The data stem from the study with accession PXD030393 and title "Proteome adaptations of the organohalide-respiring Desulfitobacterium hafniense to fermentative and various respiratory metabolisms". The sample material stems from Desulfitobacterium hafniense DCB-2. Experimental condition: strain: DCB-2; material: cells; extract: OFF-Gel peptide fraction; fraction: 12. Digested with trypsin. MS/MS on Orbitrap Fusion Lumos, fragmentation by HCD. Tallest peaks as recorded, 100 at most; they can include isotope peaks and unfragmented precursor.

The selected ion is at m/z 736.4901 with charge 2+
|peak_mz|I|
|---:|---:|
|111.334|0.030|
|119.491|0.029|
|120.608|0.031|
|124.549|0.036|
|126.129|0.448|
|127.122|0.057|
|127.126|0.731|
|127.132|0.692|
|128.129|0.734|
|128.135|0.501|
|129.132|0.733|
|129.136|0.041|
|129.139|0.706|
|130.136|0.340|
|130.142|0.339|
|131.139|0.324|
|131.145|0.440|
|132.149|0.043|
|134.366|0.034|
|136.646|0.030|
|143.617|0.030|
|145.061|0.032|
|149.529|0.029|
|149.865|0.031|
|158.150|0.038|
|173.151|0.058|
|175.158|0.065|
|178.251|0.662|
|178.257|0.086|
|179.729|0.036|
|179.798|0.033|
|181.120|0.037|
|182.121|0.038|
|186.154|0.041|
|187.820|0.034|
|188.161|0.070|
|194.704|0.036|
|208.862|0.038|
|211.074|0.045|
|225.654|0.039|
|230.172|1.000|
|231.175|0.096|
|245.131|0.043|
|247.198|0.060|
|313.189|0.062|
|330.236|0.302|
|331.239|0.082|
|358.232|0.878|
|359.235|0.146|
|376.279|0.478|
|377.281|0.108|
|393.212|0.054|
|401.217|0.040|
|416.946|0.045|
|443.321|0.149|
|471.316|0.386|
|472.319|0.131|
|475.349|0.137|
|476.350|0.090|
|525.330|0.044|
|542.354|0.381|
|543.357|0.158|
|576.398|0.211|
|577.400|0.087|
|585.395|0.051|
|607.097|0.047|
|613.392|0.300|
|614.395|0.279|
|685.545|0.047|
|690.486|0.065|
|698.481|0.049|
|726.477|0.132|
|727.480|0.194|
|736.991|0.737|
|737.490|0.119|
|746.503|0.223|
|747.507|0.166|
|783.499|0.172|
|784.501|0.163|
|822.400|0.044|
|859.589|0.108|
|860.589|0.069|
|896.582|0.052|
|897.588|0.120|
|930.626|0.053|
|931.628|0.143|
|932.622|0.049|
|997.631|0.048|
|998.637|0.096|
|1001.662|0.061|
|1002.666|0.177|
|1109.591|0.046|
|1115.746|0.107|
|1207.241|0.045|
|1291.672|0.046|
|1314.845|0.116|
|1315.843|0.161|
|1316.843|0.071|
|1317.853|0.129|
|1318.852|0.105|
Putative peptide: [+229.1629]-QIAALGITVK[+229.1629]
Assignment confidence: 99%
Chemical formula: C62[13C]8H124N14[15N]2O17; Monoisotopic mass: 1470.9539 Da; Mass error: +7.9 ppm; Matched intensity: 73%; Cleavages seen: 9 of 9; From protein: Ig domain protein (Dhaf_4481, B8FWI4)
Peak identities: 230.17 tag ion, 358.23 b1, 128.13 reporter, 129.13 reporter, 127.13 reporter, 129.14 reporter, 127.13 reporter, 128.14 reporter, 376.28 y1, 126.13 reporter, 131.15 reporter, 471.32 b2, 542.35 b3, 130.14 reporter, 130.14 reporter, 131.14 reporter, 330.24 a1, 613.39 b4, 746.50 y5, 576.40 y3, 727.48 parent-H2O 2+, 783.50 b6, 747.51 y5 iso1, 784.50 b6 iso1, 543.36 b3 iso1, 443.32 a2, 359.24 b1 iso1, 475.35 y2, 726.48 b5, 472.32 b2 iso1, 377.28 y1 iso1, 859.59 y6, 231.18 tag ion iso1, 476.35 y2 iso1, 577.40 y3 iso1, 331.24 a1 iso1, 860.59 y6 iso1, 313.19 AALG internal, 1001.66 y8, 127.12 reporter, 930.63 y7, 896.58 b7, 585.40 a4, 698.48 a5, 997.63 b8, 525.33 b3-NH3, 132.15 reporter iso1, 129.14 reporter